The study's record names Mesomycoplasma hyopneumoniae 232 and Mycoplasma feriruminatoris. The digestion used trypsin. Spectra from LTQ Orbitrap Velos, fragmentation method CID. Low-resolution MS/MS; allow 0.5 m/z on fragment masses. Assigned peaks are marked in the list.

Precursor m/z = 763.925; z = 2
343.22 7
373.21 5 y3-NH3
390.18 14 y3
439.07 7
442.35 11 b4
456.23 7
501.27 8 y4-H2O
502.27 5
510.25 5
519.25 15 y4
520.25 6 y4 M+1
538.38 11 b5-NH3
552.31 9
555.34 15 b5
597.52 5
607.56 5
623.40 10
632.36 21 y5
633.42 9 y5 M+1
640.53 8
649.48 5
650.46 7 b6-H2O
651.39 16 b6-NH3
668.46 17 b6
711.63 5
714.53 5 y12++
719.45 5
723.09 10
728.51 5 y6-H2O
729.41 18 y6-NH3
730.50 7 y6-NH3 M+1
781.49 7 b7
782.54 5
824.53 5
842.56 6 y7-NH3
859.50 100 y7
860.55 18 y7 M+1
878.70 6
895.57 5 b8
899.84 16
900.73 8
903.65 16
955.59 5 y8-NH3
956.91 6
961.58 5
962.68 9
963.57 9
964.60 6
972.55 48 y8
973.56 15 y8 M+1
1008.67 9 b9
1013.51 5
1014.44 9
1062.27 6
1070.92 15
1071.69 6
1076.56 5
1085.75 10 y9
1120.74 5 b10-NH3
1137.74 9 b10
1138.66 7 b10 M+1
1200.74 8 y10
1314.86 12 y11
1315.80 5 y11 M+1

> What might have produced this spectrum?
VLNDLILNLENEK (0.99)

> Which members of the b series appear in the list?
b4, b5, b6, b7, b8, b9 and b10.

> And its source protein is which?
Ribonuclease (rnhB, Q5ZZU4, Mesomycoplasma hyopneumoniae), residues 107 to 119.

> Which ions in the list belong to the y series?
y3, y4, y5, y7, y8, y9, y10, y11 and y12.